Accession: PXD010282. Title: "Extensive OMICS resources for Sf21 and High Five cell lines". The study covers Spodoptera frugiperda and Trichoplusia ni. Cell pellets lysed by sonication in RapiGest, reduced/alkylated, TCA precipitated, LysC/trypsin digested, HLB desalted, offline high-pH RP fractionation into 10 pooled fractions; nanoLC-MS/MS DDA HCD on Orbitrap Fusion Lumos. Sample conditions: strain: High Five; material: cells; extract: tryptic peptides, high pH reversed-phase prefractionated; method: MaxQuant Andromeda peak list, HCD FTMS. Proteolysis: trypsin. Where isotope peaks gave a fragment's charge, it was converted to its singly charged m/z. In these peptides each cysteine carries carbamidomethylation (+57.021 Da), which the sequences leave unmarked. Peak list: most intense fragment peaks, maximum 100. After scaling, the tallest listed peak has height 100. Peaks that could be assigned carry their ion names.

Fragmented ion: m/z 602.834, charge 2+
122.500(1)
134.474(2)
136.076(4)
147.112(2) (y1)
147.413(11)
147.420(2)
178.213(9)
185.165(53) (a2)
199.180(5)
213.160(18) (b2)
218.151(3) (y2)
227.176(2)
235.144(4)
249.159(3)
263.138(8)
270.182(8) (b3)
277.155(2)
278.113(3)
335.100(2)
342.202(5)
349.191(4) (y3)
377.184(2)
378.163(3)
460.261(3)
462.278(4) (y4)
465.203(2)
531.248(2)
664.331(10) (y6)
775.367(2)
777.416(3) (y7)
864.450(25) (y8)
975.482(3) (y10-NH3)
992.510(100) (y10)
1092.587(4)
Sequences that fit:
1. IVGASLSDIMAK (99%)
PTMs: none; Calculated monoisotopic mass: 1203.6533 Da; Matched intensity: 74%; Bond coverage: 9 of 11; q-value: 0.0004; Measured neutral mass: 1203.653 Da; Specificity: one end was not made by the enzyme; Residues whose order the peaks leave open: I1-V2, S7-D8